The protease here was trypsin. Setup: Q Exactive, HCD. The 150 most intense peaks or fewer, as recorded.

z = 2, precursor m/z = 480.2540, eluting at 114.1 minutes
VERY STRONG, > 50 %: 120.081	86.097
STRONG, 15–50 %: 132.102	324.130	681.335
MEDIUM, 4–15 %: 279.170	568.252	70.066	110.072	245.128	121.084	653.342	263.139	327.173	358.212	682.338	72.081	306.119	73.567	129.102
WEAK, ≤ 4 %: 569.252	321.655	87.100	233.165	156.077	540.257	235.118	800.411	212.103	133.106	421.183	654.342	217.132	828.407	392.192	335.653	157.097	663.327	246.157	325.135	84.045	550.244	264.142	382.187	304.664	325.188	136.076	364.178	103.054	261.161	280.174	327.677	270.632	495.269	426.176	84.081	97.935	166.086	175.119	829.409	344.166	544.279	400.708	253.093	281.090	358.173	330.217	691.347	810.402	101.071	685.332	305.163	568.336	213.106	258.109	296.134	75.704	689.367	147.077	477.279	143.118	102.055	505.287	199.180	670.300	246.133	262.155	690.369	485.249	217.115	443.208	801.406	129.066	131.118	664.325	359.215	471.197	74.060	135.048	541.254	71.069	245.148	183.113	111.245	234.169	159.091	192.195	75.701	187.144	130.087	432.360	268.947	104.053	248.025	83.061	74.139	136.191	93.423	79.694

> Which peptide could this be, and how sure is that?
ADHPFLFL
Estimated confidence: 0.98

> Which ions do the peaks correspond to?
y1: 132.102
y2: 279.170
b3: 324.130
b4: 421.183
b5: 568.252
b6: 681.335
b7: 828.407
y2-H2O: 261.161
b3-H2O: 306.119
b5-H2O: 550.244
b6-H2O: 663.327
a3: 296.134
a5: 540.257
a6: 653.342
a7: 800.411
internal PF-CO: 217.132
internal HP: 235.118
internal PF: 245.128
internal DH: 253.093
internal PFL: 358.212
internal HPF: 382.187
internal HPFL: 495.269
immonium P: 70.066
immonium L/I: 86.097
immonium H: 110.072
immonium F: 120.081
immonium P 13C: 71.069
immonium L/I 13C: 87.100
immonium F 13C: 121.084
y1 13C: 133.106
internal PF 13C: 246.133
y2 13C: 280.174
b3 13C: 325.135
internal PFL 13C: 359.215
b5 13C: 569.252
a6 13C: 654.342
b6-H2O 13C: 664.325
b6 13C: 682.338
b7 13C: 829.409

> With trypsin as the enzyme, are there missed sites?
No missed sites.

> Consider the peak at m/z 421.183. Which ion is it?
m/z 421.183 represents b4, namely the first 4 residues (ADHP), charge 1+.